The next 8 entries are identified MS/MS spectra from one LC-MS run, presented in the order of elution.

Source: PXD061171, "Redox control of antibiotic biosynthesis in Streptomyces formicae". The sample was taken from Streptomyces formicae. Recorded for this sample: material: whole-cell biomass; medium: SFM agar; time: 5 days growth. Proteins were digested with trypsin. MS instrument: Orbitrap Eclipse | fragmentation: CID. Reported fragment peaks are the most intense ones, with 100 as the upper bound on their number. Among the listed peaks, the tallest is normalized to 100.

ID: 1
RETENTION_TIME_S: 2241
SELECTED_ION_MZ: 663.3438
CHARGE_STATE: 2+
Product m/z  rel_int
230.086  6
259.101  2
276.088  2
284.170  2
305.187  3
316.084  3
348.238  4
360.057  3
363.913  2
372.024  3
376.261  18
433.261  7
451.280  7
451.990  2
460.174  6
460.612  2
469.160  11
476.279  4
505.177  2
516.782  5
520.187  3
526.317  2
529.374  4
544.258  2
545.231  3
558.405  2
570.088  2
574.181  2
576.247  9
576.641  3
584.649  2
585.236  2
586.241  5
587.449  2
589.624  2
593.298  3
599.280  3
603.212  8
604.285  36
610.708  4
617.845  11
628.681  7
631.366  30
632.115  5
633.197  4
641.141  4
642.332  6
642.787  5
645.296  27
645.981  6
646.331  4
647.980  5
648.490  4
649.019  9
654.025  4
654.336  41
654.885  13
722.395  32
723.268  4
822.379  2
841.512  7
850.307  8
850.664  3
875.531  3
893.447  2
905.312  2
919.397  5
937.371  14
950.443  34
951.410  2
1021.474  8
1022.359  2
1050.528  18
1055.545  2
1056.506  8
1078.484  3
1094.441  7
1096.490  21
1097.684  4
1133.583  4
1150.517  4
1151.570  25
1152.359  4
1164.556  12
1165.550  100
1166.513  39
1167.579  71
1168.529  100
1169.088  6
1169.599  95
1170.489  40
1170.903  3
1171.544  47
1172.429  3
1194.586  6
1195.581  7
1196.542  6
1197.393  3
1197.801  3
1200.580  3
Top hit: [TMTpro]-AGC[Carbamidomethyl]EQSLTR, high
Bond coverage: 6 of 8 | Residues whose order the peaks leave open: E4-Q5, S6-L7
What each peak is:
mz,ion
376.261,b1
433.261,b2
476.279,y4
593.298,b3
654.336,precursor-H2O++
893.447,y7
919.397,b6-H2O
950.443,y8
1050.528,b7
1133.583,b8-H2O
1151.570,b8

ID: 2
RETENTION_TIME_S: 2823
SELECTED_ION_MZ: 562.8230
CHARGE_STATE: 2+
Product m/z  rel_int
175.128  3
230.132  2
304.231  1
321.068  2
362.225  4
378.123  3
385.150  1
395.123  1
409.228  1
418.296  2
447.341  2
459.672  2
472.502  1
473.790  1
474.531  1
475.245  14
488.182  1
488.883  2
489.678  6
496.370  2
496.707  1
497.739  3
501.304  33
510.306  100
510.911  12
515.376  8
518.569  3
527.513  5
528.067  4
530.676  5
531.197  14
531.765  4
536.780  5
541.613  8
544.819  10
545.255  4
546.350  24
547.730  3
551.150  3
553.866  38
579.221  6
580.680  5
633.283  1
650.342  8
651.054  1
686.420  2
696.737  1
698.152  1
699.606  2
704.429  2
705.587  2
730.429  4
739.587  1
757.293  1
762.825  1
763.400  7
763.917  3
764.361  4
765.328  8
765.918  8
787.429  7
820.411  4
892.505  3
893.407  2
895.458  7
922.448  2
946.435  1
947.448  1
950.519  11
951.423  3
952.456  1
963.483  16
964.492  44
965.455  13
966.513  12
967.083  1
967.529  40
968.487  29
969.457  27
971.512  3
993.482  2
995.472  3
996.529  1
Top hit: [TMTpro]-GIAPSGYR, high
Bond coverage: 4 of 7 | Residues whose order the peaks leave open: I2-A3, P4-S5, G6-Y7
What each peak is:
mz,ion
362.225,b1
546.350,b3
633.283,y6-NH3
730.429,b5
763.400,y7
950.519,b7

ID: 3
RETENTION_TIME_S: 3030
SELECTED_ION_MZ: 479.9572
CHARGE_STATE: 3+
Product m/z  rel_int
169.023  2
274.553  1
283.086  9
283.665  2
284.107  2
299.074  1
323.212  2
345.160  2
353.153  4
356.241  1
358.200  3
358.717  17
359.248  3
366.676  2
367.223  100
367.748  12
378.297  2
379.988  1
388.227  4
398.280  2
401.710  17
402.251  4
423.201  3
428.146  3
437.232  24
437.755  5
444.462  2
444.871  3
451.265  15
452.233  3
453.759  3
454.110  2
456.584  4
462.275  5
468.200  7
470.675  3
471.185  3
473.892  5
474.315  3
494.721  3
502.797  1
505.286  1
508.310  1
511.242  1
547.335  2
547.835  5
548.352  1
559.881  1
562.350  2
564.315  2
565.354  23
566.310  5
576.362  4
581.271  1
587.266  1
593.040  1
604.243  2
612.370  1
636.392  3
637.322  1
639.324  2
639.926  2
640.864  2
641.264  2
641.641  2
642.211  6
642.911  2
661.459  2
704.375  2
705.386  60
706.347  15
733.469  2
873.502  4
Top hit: [TMTpro]-ISAEPANK[TMTpro], high
Bond coverage: 4 of 7 | Residues whose order the peaks leave open: I1-A3, N7-K8
What each peak is:
mz,ion
358.717,y4-NH3++
367.223,y4++
548.352,a3
565.354,y2
576.362,b3
636.392,y3
705.386,b4
733.469,y4
873.502,b6

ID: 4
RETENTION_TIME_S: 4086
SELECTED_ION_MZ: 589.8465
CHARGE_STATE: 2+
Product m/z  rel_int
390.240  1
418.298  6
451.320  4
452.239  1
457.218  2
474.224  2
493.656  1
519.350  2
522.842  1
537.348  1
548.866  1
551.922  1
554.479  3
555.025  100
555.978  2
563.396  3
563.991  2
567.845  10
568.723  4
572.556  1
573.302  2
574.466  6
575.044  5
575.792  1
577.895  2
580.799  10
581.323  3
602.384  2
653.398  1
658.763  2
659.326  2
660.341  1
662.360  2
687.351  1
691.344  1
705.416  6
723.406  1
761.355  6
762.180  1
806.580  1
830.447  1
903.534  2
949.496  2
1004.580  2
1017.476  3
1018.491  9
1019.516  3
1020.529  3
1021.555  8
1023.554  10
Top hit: [TMTpro]-ITWPTTR, high
Bond coverage: 5 of 6 | Residues whose order the peaks leave open: P4-T5
What each peak is:
mz,ion
418.298,b1
519.350,b2
581.323,precursor-NH3++
660.341,y5
705.416,b3
903.534,b5
1004.580,b6

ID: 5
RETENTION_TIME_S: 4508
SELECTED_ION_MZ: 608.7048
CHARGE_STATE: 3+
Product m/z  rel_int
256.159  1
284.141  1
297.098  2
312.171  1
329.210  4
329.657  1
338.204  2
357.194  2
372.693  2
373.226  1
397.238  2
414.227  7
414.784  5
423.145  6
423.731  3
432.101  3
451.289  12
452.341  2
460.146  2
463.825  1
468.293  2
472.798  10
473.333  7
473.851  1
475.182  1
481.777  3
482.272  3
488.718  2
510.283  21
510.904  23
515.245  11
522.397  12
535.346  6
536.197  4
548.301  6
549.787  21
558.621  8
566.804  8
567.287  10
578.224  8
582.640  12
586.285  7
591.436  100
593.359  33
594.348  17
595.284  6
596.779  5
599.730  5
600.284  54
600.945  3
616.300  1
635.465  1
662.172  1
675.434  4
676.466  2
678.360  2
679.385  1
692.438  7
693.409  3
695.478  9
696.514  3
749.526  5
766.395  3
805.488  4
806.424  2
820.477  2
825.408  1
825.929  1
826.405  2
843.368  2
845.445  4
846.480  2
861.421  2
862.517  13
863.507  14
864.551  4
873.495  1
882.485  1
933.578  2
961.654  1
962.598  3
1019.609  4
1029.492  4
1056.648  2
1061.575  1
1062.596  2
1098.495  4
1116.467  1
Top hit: [TMTpro]-GITVSTVGLVPAIHR, very high
Bond coverage: 7 of 14 | Residues whose order the peaks leave open: G1-V4, S5-T6, P11-I13, H14-R15
What each peak is:
mz,ion
312.171,y2
338.204,y6-NH3++
472.798,y9-NH3++
593.359,y5
675.434,b4
692.438,y6
805.488,y7
862.517,y8
863.507,b6
962.598,b7
1019.609,b8

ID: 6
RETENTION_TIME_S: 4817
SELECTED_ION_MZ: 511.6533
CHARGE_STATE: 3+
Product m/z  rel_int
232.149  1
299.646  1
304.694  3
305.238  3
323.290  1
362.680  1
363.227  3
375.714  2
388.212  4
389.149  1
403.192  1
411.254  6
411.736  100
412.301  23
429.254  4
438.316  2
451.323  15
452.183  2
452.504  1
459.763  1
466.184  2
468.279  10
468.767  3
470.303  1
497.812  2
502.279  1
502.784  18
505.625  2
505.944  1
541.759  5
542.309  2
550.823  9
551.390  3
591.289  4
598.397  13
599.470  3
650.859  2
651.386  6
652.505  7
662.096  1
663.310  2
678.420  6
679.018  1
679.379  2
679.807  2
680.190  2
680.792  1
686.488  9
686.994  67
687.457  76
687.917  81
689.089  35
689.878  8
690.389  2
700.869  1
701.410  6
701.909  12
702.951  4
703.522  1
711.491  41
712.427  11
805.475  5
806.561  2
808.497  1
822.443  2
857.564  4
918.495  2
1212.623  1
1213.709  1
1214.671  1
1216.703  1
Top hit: [TMTpro]-FRVDLFK[TMTpro], very high
Bond coverage: 4 of 6 | Residues whose order the peaks leave open: F1-R2, V3-D4
What each peak is:
mz,ion
304.694,b2++
411.736,b4++
451.323,y1
459.763,b5-NH3++
468.279,b5++
598.397,y2
711.491,y3
805.475,b4-NH3
808.497,y4-H2O

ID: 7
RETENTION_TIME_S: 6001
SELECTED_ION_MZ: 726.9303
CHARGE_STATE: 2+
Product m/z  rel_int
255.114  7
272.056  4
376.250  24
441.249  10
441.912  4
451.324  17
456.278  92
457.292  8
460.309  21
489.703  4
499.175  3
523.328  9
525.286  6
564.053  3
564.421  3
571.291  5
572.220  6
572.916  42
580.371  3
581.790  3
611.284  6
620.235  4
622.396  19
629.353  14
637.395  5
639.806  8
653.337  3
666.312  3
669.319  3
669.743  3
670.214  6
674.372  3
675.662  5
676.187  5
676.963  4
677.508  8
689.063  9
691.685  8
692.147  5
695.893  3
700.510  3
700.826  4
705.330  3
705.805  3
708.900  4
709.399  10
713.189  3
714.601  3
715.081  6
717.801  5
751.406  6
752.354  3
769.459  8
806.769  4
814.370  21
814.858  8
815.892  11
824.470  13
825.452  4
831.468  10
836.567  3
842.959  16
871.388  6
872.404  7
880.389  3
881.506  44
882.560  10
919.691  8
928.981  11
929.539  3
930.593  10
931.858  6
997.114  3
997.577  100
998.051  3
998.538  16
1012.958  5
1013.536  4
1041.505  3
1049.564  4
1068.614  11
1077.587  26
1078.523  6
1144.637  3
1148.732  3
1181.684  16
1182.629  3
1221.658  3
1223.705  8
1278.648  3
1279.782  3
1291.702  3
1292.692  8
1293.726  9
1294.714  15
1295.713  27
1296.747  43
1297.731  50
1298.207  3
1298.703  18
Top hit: [TMTpro]-AFVFLDALPR, very high
Bond coverage: 8 of 9 | Residues whose order the peaks leave open: P9-R10
What each peak is:
mz,ion
376.250,b1
456.278,y4
523.328,b2
622.396,b3
769.459,b4
831.468,y7
882.560,b5
997.577,b6
1068.614,b7
1077.587,y9
1181.684,b8
Probably mixed in: [TMTpro]-APFGFGPADGGPSWLPQPANWK[TMTpro] [z=4] - y1 451.324, y2 637.395, b5 824.470, b8 1049.564, y7 1144.637, b11 1278.648

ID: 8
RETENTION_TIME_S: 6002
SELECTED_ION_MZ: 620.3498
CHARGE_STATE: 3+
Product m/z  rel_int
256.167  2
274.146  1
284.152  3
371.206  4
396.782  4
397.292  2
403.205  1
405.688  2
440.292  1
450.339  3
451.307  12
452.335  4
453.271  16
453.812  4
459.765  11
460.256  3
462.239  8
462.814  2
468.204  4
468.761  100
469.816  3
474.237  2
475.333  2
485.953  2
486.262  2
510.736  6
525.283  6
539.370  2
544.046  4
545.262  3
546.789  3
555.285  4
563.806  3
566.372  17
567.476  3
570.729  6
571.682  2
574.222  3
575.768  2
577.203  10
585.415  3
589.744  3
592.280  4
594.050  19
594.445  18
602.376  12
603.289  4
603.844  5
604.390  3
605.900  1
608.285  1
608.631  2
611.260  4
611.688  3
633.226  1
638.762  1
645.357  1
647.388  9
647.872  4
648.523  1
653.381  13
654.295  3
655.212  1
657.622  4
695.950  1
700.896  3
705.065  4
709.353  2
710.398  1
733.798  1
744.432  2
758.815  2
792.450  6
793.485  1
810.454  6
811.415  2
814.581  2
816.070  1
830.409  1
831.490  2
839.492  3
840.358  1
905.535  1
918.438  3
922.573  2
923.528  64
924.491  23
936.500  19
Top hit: [TMTpro]-WAFTLPWSDK[TMTpro], high
Bond coverage: 4 of 9 | Residues whose order the peaks leave open: W1-T4, P6-W7, S8-D9
What each peak is:
mz,ion
451.307,y1
459.765,y5-H2O++
460.256,y5-NH3++
468.761,y5++
525.283,y6++
653.381,y3
792.450,b4-H2O
810.454,b4
905.535,b5-H2O
923.528,b5
936.500,y5